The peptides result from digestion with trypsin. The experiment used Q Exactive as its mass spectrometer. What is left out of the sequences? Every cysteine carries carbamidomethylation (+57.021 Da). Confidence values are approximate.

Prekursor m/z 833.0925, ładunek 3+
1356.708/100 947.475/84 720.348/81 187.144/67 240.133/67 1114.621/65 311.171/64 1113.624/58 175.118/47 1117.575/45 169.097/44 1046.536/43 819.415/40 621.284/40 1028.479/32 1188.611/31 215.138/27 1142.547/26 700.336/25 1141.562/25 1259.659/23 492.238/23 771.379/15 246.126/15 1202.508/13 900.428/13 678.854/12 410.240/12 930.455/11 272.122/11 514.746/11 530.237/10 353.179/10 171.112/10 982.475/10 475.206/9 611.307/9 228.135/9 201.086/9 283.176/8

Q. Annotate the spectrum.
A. 1356.708 y13+, 947.475 y8+, 720.348 y6+, 240.133 internal PAA, 311.171 internal PAAA, 175.118 y1+, 1117.575 y10+, 169.097 internal PA, 1046.536 y9+, 819.415 y7+, 621.284 y5+, 1028.479 b10+, 1188.611 y11+, 700.336 b6+, 1141.562 b11+, 1259.659 y12+, 492.238 y4+, 771.379 b7+, 246.126 a2+, 900.428 b8+, 678.854 y13++, 410.240 internal PAAAV, 930.455 y8-NH3+, 272.122 internal AEA, 530.237 b4+, 171.112 internal GL, 475.206 y4-NH3+, 228.135 internal VQ, 201.086 internal AE

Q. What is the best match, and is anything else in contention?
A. CIQQGLAEAGLPAAAVQVVETTDR
ID confidence: 99%

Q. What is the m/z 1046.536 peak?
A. m/z 1046.536 corresponds to y9+, i.e. the last 9 residues (VQVVETTDR), charge 1+.